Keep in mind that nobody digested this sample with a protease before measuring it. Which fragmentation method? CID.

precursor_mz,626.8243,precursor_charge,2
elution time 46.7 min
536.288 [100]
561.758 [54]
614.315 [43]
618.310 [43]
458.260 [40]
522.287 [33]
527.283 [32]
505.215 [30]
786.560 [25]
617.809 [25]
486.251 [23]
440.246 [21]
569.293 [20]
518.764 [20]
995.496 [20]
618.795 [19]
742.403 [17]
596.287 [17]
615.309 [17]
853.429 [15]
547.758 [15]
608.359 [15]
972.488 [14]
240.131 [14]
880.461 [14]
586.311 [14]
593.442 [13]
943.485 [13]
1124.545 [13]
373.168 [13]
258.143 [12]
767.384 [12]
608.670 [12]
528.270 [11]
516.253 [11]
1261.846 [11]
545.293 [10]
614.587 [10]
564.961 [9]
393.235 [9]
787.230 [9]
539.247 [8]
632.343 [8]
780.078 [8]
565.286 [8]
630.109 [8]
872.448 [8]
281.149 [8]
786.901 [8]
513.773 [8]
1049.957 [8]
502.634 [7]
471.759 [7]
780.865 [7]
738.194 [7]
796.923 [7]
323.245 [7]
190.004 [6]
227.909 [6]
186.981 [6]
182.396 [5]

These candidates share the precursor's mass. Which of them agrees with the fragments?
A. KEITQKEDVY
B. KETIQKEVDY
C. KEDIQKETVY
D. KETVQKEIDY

C, i.e. KEDIQKETVY. Matched b and y ions: 6 for A, 4 for B, 12 for C and 6 for D.

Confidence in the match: confident, 99%
Fragment matches: 536.288 -> b9++; 614.315 -> b5; 618.310 -> p-NH3++; 458.260 -> a4; 527.283 -> b9-H2O++; 617.809 -> p-H2O++; 486.251 -> b4; 995.496 -> y8; 742.403 -> b6; 596.287 -> b5-H2O; 853.429 -> b7-H2O; 972.488 -> b8; 240.131 -> b2-H2O; 880.461 -> y7; 586.311 -> a5; 1124.545 -> y9; 373.168 -> b3; 258.143 -> b2; 767.384 -> y6; 281.149 -> y2